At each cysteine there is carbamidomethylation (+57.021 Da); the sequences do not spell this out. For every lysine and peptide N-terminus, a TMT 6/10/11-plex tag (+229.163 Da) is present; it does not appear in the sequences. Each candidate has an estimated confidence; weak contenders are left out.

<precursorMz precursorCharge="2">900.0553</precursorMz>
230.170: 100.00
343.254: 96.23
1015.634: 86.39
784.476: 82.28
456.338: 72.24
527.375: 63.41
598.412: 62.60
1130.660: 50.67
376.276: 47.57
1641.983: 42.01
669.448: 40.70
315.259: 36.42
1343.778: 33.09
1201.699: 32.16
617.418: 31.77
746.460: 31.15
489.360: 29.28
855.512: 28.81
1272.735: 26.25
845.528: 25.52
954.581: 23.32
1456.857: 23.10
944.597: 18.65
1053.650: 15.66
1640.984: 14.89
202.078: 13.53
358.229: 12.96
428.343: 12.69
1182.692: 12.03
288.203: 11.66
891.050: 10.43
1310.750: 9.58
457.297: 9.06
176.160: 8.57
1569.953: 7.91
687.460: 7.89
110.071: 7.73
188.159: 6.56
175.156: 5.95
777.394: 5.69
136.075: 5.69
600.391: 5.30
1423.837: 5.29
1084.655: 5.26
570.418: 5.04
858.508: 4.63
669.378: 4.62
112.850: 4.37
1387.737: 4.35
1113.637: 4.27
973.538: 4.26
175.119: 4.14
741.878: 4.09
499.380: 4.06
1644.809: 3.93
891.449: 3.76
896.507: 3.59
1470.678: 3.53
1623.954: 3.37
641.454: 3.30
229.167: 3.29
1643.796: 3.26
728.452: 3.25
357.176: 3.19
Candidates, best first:
* LIAAAN[Deamidated]AVVEQLK, high
Mods: deamidation on N6; Elemental formula: C76[13C]8H145N17[15N]2O23; Calculated mass: 1798.0970 Da; Explained intensity: 84%; Bonds covered: 12 of 12; Precursor neutral mass: 1798.096 Da; Order not shown by the fragments: none
Assignments:
cleaved tag: 230.170
a1: 315.259
b1: 343.254
internal-VEQ: 357.176
y1: 376.276
a2: 428.343
b2: 456.338
y2: 489.360
a3: 499.380
b3: 527.375
a4: 570.418
b4: 598.412
y3-NH3: 600.391
y3: 617.418
a5: 641.454
b5: 669.448
y4-H2O: 728.452
y4: 746.460
b6: 784.476
y5: 845.528
b7: 855.512
prec-H2O^2: 891.050
y6: 944.597
b8: 954.581
y7: 1015.634
b9: 1053.650
y8-NH3: 1113.637
y8: 1130.660
b10: 1182.692
y9: 1201.699
y10: 1272.735
b11: 1310.750
y11: 1343.778
b12: 1423.837
y12: 1456.857

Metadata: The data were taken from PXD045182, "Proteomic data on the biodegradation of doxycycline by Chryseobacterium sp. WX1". Taxonomy: Chryseobacterium sp. P567. Recorded for this sample: strain: WX1; material: cells; time: 24 h; medium: doxycycline degradation medium. Protein cleavage by trypsin. Tandem mass spectra were obtained on Orbitrap Exploris 480 by means of HCD fragmentation.